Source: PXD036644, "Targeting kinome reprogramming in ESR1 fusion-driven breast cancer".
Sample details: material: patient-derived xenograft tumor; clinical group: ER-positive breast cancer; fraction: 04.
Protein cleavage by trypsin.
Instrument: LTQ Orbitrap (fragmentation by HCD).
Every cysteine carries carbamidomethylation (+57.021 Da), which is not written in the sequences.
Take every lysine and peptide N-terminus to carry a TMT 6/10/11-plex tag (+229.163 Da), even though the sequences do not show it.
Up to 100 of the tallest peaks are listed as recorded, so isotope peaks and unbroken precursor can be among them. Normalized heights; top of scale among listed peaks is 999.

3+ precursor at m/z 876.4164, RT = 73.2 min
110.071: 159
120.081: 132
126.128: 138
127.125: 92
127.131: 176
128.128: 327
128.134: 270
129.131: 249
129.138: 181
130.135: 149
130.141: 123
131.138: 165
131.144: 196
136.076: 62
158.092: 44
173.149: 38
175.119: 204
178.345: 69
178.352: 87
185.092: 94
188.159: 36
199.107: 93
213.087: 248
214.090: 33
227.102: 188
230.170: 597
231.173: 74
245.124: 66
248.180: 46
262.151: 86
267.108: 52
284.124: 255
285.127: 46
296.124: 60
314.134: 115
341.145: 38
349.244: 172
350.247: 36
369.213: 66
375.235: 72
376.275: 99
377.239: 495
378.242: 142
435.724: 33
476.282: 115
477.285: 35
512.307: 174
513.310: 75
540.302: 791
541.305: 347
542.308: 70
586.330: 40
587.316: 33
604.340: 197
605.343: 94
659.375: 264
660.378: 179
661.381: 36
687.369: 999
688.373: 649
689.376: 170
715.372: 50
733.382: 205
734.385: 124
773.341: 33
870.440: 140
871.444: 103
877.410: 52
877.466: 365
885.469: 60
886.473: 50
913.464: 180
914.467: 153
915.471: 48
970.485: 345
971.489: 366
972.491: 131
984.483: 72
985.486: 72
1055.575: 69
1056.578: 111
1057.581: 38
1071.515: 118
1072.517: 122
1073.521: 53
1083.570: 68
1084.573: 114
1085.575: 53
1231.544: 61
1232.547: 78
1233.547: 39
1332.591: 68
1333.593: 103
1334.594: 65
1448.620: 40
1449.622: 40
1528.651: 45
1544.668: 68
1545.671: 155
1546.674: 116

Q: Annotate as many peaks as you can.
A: 110.071: H immonium; 120.081: F immonium; 126.128: reporter; 127.125: reporter; 127.131: reporter; 128.128: reporter; 128.134: reporter; 129.131: reporter; 129.138: reporter; 130.135: reporter; 130.141: reporter; 131.138: reporter; 131.144: reporter; 136.076: Y immonium; 158.092: y1-17; 175.119: y1; 185.092: internal-PD-28; 199.107: internal-PE-28; 213.087: internal-PD; 214.090: internal-PD 13C; 227.102: internal-PE; 230.170: cleaved tag; 231.173: cleaved tag 13C; 245.124: y2-17; 262.151: y2; 267.108: internal-HE; 284.124: internal-PEG; 285.127: internal-PEG 13C; 296.124: internal-PDT-18; 314.134: internal-PDT; 349.244: a1; 350.247: a1 13C; 375.235: y3; 377.239: b1; 378.242: b1 13C; 435.724: y7^2+; 476.282: y4; 477.285: y4 13C; 512.307: a2; 513.310: a2 13C; 540.302: b2; 541.305: b2 13C; 542.308: b2 13C2; 586.330: y5-18; 587.316: y5-17; 604.340: y5; 605.343: y5 13C; 659.375: a3; 660.378: a3 13C; 661.381: a3 13C2; 687.369: b3; 688.373: b3 13C; 689.376: b3 13C2; 715.372: y6-18; 733.382: y6; 734.385: y6 13C; 870.440: y7; 871.444: y7 13C; 885.469: a5; 886.473: a5 13C; 913.464: b5; 914.467: b5 13C; 915.471: b5 13C2; 970.485: b6; 971.489: b6 13C; 972.491: b6 13C2; 984.483: y8; 985.486: y8 13C; 1055.575: a7; 1071.515: y9; 1072.517: y9 13C; 1073.521: y9 13C2; 1083.570: b7; 1231.544: y10; 1232.547: y10 13C; 1233.547: y10 13C2; 1332.591: y11; 1333.593: y11 13C; 1334.594: y11 13C2; 1544.668: y13

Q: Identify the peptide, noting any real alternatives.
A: FYFPEGLPDTCSNHEQTLSR
Conf.: almost certain, 99%